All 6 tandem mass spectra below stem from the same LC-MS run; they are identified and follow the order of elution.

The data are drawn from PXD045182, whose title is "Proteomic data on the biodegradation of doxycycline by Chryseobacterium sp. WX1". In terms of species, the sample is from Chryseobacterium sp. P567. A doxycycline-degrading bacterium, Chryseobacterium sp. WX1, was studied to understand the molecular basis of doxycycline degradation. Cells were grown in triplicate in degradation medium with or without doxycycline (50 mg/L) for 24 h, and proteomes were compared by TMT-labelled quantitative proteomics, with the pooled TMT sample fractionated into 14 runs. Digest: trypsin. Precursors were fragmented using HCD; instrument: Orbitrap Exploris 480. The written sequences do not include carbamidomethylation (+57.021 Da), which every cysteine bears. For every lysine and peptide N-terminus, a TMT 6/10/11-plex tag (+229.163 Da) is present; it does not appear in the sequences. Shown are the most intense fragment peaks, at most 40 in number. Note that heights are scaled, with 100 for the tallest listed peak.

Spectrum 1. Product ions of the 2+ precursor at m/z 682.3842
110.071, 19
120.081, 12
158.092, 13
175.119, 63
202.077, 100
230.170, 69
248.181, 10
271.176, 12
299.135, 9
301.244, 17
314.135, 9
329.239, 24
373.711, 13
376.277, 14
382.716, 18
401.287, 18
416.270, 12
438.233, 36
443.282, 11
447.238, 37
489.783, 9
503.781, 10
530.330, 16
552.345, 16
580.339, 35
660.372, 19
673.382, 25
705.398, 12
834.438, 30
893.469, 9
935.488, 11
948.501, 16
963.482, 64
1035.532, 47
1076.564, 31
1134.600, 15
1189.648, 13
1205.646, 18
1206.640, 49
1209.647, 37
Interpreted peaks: 175.119 is y1; 401.287 is y3; 530.330 is y4; 948.501 is y8; 1035.532 is y9; 329.239 is b1; 416.270 is b2; 705.398 is b5; 834.438 is b6; 963.482 is b7; 1076.564 is b8; 1189.648 is b9; 158.092 is y1-NH3; 271.176 is y2-NH3; 301.244 is a1; 935.488 is a7; 673.382 is parent-H2O^2+; 230.170 is cleaved tag
Proposed peptide: VSSTTEEILR
Estimated confidence: very strong
Modifications: only the fixed ones
Calculated monoisotopic mass: 1362.7557 Da
Bond coverage: 7 of 9
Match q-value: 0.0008
Neutral mass: 1362.754 Da

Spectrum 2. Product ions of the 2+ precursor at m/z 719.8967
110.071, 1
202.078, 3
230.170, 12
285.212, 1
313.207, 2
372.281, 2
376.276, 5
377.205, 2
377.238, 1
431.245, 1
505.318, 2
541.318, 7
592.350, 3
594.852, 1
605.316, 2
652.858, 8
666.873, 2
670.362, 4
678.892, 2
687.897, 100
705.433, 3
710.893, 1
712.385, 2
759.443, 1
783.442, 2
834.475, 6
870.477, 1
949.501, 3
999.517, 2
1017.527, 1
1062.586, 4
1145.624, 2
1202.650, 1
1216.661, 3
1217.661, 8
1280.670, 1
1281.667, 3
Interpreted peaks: 376.276 is y1; 505.318 is y2; 592.350 is y3; 705.433 is y4; 834.475 is y5; 949.501 is y6; 1062.586 is y7; 377.205 is b1; 605.316 is b3; 541.318 is b3-CH4SO; 670.362 is b4-CH4SO; 783.442 is b5-CH4SO; 870.477 is b6-CH4SO; 999.517 is b7-CH4SO; 687.897 is parent-CH4SO^2+; 710.893 is parent-H2O^2+; 230.170 is cleaved tag
Proposed peptide: M(ox)LDELSEK
Estimated confidence: very strong
Modifications: oxidation on M1
Calculated monoisotopic mass: 1437.7791 Da
Bond coverage: 7 of 7
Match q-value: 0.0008
Neutral mass: 1437.779 Da

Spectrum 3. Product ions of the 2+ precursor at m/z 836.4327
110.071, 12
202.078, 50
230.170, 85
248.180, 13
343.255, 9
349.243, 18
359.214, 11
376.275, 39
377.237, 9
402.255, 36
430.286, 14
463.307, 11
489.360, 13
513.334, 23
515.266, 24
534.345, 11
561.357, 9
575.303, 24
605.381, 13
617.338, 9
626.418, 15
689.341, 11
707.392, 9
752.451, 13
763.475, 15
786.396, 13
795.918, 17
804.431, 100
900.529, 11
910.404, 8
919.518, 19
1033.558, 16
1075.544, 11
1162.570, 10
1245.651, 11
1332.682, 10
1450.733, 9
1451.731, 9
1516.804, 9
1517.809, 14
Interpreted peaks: 376.275 is y1; 561.357 is y3; 919.518 is y6; 1033.558 is y7; 377.237 is b1; 575.303 is b3-CH4SO; 689.341 is b4-CH4SO; 786.396 is b5-CH4SO; 349.243 is a1; 804.431 is parent-CH4SO^2+; 230.170 is cleaved tag
Proposed peptide: FM(ox)DNPNFANK
Estimated confidence: strong
Modifications: oxidation on M2
Calculated monoisotopic mass: 1670.8492 Da
Bond coverage: 5 of 9
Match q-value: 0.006
Source protein: CocE/NonD family hydrolase (EU348_04825, A0A411DJI7)
Neutral mass: 1670.851 Da

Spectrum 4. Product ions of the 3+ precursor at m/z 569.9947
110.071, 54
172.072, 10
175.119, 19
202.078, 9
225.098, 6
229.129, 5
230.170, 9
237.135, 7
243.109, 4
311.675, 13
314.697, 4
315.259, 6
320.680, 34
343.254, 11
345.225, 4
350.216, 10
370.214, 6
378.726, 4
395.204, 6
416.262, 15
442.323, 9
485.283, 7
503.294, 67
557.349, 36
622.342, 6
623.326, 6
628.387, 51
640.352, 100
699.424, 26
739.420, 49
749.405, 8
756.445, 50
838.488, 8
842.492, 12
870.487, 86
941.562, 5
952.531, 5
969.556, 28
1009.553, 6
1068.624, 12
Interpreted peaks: 175.119 is y1; 345.225 is y3; 416.262 is y4; 503.294 is y5; 640.352 is y6; 320.680 is y6^2+; 739.420 is y7; 370.214 is y7^2+; 838.488 is y8; 952.531 is y9; 1009.553 is y10; 343.254 is b1; 442.323 is b2; 557.349 is b3; 628.387 is b4; 699.424 is b5; 756.445 is b6; 870.487 is b7; 969.556 is b8; 1068.624 is b9; 229.129 is y2-NH3; 485.283 is y5-H2O; 622.342 is y6-H2O; 623.326 is y6-NH3; 311.675 is y6-H2O^2+; 315.259 is a1; 842.492 is a7; 941.562 is a8; 172.072 is int(GN); 225.098 is int(HS); 237.135 is int(VH); 243.109 is int(AGN); 395.204 is int(VHSA); 110.071 is imm H; 230.170 is cleaved tag
Proposed peptide: IVDAAGNVVHSAVAR
Estimated confidence: very strong
Modifications: only the fixed ones
Calculated monoisotopic mass: 1706.9631 Da
Bond coverage: 13 of 14
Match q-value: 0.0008
Neutral mass: 1706.962 Da

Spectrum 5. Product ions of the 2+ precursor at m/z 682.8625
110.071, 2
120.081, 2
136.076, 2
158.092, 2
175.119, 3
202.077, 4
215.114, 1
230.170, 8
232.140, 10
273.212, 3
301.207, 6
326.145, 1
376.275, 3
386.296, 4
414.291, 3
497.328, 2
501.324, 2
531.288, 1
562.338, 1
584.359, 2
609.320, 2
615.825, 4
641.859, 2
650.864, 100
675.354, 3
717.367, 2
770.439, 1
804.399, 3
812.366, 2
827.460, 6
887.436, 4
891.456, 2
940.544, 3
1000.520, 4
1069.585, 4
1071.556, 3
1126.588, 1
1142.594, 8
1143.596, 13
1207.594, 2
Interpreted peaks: 175.119 is y1; 232.140 is y2; 531.288 is y5; 717.367 is y6; 804.399 is y7; 301.207 is b1; 414.291 is b2; 891.456 is b6; 158.092 is y1-NH3; 215.114 is y2-NH3; 887.436 is y8-CH4SO; 1000.520 is y9-CH4SO; 497.328 is b3-CH4SO; 584.359 is b4-CH4SO; 770.439 is b5-CH4SO; 827.460 is b6-CH4SO; 940.544 is b7-CH4SO; 1069.585 is b8-CH4SO; 273.212 is a1; 386.296 is a2; 650.864 is parent-CH4SO^2+; 230.170 is cleaved tag
Proposed peptide: ALM(ox)SWGIEGR
Estimated confidence: very strong
Modifications: oxidation on M3
Calculated monoisotopic mass: 1363.7121 Da
Bond coverage: 8 of 9
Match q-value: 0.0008
Neutral mass: 1363.710 Da

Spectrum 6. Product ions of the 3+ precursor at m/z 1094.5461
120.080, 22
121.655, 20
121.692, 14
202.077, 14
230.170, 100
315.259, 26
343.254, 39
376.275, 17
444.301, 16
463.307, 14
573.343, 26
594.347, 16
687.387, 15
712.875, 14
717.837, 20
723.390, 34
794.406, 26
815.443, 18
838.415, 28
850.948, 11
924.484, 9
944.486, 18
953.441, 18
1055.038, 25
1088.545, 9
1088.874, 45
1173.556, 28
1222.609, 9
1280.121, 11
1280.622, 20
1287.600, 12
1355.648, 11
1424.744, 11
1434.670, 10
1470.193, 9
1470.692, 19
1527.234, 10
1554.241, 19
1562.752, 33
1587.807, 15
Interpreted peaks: 376.275 is y1; 463.307 is y2; 594.347 is y3; 723.390 is y4; 838.415 is y5; 953.441 is y6; 1424.744 is y8; 712.875 is y8^2+; 1587.807 is y9; 794.406 is y9^2+; 850.948 is y10^2+; 924.484 is y11^2+; 1055.038 is y13^2+; 1470.193 is y20^2+; 343.254 is b1; 444.301 is b2; 573.343 is b3; 687.387 is b4; 815.443 is b5; 944.486 is b6; 1173.556 is b8; 1287.600 is b9; 1434.670 is b10; 1222.609 is b16^2+; 1280.121 is b17^2+; 315.259 is a1; 1088.545 is parent-H2O^3+; 1088.874 is parent-NH3^3+; 120.080 is imm F; 230.170 is cleaved tag; 1280.622 is b17^2+ M+1; 1470.692 is y20^2+ M+1
Proposed peptide: ITENQENDNFFIYNKDDEMSK
Estimated confidence: very strong
Modifications: only the fixed ones
Calculated monoisotopic mass: 3280.6167 Da
Bond coverage: 18 of 20
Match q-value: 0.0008
Neutral mass: 3280.616 Da